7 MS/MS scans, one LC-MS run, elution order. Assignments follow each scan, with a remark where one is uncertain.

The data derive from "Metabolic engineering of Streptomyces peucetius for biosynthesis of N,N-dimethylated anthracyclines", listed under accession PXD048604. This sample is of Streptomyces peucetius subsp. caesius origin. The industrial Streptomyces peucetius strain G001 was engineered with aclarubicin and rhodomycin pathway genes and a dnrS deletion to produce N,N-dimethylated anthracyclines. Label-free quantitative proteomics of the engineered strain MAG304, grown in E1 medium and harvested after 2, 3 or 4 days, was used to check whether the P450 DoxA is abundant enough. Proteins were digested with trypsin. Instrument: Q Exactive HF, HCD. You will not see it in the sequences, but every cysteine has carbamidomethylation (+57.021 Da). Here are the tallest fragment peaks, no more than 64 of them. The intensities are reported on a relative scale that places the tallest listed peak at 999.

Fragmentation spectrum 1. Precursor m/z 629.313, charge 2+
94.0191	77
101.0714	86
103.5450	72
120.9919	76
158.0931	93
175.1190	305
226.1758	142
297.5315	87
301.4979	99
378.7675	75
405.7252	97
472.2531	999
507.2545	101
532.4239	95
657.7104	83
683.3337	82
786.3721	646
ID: ASQEVRDPAER, 0.60
Annotation: 101.0714 -> imm. Q, 158.0931 -> y1-NH3, 175.1190 -> y1, 472.2531 -> y4, 786.3721 -> b7

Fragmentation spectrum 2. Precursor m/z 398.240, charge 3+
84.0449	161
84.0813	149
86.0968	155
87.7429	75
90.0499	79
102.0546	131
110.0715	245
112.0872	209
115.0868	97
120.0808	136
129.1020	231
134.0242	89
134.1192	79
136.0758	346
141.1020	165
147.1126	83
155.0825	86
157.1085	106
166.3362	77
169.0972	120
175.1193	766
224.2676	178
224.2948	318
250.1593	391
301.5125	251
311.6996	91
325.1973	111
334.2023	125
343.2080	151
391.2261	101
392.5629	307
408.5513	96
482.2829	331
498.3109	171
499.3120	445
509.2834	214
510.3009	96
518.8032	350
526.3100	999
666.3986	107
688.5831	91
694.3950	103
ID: RAALGGPAPARR, 0.90
Cleavages seen: 5 of 11
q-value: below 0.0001
From protein: Pyruvate dehydrogenase E1 component (aceE, A0ABY6I4F2)
Annotation: 86.0968 -> imm. L/I, 112.0872 -> imm. R-NH3, 141.1020 -> int. PA-CO, 155.0825 -> int. GP, 157.1085 -> y1-H2O, 169.0972 -> int. PA, 175.1193 -> y1, 250.1593 -> y4++, 325.1973 -> int. PAR, 334.2023 -> y6++, 391.2261 -> y8++, 392.5629 -> precursor-NH3+++, 482.2829 -> y4-NH3, 499.3120 -> y4, 509.2834 -> b6-NH3, 518.8032 -> y11++, 526.3100 -> b6, 694.3950 -> b8

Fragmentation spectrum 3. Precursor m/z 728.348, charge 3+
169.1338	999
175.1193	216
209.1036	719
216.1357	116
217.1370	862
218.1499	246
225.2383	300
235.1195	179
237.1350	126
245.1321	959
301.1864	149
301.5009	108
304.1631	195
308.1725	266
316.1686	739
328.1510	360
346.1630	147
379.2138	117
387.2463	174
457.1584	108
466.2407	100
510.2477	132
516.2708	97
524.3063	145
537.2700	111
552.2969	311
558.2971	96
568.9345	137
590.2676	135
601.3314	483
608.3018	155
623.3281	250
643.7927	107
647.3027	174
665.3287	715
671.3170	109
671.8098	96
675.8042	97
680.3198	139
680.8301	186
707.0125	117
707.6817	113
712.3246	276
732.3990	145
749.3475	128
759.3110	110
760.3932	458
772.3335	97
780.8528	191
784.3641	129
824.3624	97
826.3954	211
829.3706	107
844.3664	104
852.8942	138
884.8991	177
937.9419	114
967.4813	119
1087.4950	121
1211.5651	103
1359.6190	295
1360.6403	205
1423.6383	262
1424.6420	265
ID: LMAVHAHPDDESSKGAATM(ox)AK, 0.99
Cleavages seen: 13 of 20
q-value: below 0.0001
From protein: Mycothiol S-conjugate amidase (mca, A0ABY6IAR1)
Annotation: 209.1036 -> int. HA, 216.1357 -> int. SK, 217.1370 -> a2, 218.1499 -> y2, 235.1195 -> int. HP, 237.1350 -> int. VH, 245.1321 -> b2, 301.1864 -> y3-CH4SO, 308.1725 -> int. AVH, 316.1686 -> b3, 346.1630 -> int. HAH, 457.1584 -> int. PDDE, 537.2700 -> y5, 552.2969 -> b5, 601.3314 -> y7-CH4SO, 608.3018 -> y6, 623.3281 -> b6, 665.3287 -> y7, 680.3198 -> y14-CH4SO++, 707.0125 -> precursor-CH4SO+++, 712.3246 -> y14++, 732.3990 -> a7, 760.3932 -> b7, 772.3335 -> y15-NH3++, 780.8528 -> y15++, 884.8991 -> y17++, 967.4813 -> y10, 1087.4950 -> b10, 1211.5651 -> y12, 1423.6383 -> y14, 1424.6420 -> y14 13C

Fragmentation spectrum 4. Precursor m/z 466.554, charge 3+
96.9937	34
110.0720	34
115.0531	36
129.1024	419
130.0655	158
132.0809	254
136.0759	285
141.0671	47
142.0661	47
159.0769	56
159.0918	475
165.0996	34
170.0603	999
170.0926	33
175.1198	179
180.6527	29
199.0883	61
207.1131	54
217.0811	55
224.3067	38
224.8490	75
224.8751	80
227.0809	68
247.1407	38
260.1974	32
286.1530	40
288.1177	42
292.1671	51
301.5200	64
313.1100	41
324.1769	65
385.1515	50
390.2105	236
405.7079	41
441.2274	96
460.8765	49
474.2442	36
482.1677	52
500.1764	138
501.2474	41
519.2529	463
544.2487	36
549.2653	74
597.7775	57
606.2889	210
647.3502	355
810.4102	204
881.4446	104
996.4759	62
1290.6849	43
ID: WGGTDAYKESQR, 0.99
Cleavages seen: 9 of 11
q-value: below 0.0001
Annotation: 136.0759 -> imm. Y, 141.0671 -> int. GT-H2O, 159.0769 -> int. GT, 159.0918 -> imm. W, 175.1198 -> y1, 217.0811 -> int. TD, 286.1530 -> y2-NH3, 288.1177 -> int. TDA, 292.1671 -> int. YK, 324.1769 -> y5++, 390.2105 -> y3, 405.7079 -> y6++, 441.2274 -> y7++, 460.8765 -> precursor-NH3+++, 501.2474 -> y4-H2O, 519.2529 -> y4, 549.2653 -> y9++, 597.7775 -> y11-NH3++, 606.2889 -> y11++, 647.3502 -> y5, 810.4102 -> y6, 881.4446 -> y7, 996.4759 -> y8

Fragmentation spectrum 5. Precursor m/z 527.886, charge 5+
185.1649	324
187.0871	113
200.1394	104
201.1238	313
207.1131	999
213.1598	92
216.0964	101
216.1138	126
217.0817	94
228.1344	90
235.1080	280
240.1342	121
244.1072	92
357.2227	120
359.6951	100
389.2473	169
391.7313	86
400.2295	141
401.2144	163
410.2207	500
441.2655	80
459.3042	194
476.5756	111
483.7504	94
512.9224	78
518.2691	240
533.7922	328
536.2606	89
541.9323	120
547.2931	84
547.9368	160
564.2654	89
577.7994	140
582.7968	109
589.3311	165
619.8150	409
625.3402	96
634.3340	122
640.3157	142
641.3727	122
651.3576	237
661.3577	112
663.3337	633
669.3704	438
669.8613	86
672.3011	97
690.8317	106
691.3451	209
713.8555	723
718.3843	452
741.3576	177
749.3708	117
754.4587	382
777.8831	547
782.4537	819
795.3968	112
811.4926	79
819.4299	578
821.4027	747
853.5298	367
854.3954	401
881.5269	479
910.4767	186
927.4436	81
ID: SLRPGGTLVISGATSGDRPSHAELTR, 0.70 or SLRPGGTIVISGATSGDRPSHAELTR, 0.25
Mass alone cannot separate the I and L versions.
Annotation for the first candidate: 185.1649 -> int. LV-CO, 201.1238 -> b2, 213.1598 -> int. LV, 216.0964 -> int. GGT, 357.2227 -> b3, 389.2473 -> y3, 391.7313 -> b8++, 441.2655 -> b9++, 533.7922 -> y9++, 547.9368 -> y16+++, 582.7968 -> y10-NH3++, 589.3311 -> y5, 619.8150 -> y11++, 641.3727 -> a7, 651.3576 -> b7-H2O, 663.3337 -> y12++, 669.3704 -> b7, 713.8555 -> y13++, 749.3708 -> y14++, 754.4587 -> a8, 777.8831 -> y15++, 782.4537 -> b8, 821.4027 -> y16++, 853.5298 -> a9, 881.5269 -> b9, 910.4767 -> y8

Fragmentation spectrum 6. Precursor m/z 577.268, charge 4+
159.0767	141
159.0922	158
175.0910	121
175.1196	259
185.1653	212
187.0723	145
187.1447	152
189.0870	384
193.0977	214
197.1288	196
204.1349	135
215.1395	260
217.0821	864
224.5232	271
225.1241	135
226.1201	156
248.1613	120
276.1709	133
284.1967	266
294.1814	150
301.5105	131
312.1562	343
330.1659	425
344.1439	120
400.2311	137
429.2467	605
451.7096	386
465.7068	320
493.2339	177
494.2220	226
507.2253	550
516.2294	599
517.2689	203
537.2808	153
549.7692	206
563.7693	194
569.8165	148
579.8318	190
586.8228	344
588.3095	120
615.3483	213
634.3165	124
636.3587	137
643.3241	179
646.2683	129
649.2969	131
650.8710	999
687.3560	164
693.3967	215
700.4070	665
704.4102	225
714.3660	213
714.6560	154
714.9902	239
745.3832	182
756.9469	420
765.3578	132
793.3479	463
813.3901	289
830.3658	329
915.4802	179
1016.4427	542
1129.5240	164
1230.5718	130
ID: TDREGSFHTLWGGDRTEVDAG, 0.90
Cleavages seen: 5 of 20
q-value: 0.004
From protein: 6-phosphogluconate dehydrogenase, decarboxylating (gndA, A0ABY6IFW0)
Annotation: 159.0922 -> imm. W, 189.0870 -> a2, 217.0821 -> b2, 312.1562 -> int. TEV-H2O, 330.1659 -> int. TEV, 344.1439 -> int. EVD, 465.7068 -> b8++, 507.2253 -> b9-H2O++, 516.2294 -> b9++, 563.7693 -> b10-H2O++, 649.2969 -> b17+++, 793.3479 -> b7

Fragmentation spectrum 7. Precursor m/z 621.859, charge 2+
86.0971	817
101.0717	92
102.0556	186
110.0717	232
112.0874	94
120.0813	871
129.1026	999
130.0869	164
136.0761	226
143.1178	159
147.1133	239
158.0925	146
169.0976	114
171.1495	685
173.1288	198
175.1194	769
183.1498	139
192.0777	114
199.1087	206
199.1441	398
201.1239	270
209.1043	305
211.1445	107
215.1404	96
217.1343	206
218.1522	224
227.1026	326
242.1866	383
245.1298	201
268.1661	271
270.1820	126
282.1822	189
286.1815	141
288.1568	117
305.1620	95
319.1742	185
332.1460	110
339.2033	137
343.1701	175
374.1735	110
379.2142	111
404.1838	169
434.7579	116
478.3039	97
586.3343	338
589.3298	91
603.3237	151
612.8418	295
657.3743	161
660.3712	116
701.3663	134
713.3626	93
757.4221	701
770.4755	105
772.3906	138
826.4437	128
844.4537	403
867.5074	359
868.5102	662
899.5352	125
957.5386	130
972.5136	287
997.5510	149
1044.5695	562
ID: VVSLSPAATLER, 0.99
Cleavages seen: 7 of 11
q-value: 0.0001
From protein: Exodeoxyribonuclease 7 large subunit (xseA, A0ABY6IIS8)
Annotation: 86.0971 -> imm. L/I, 102.0556 -> imm. E, 112.0874 -> imm. R-NH3, 158.0925 -> y1-NH3, 171.1495 -> a2, 175.1194 -> y1, 199.1441 -> b2, 268.1661 -> b3-H2O, 288.1568 -> int. SLS, 379.2142 -> y7++, 589.3298 -> y5, 660.3712 -> y6, 757.4221 -> y7, 826.4437 -> y8-H2O, 844.4537 -> y8, 957.5386 -> y9, 1044.5695 -> y10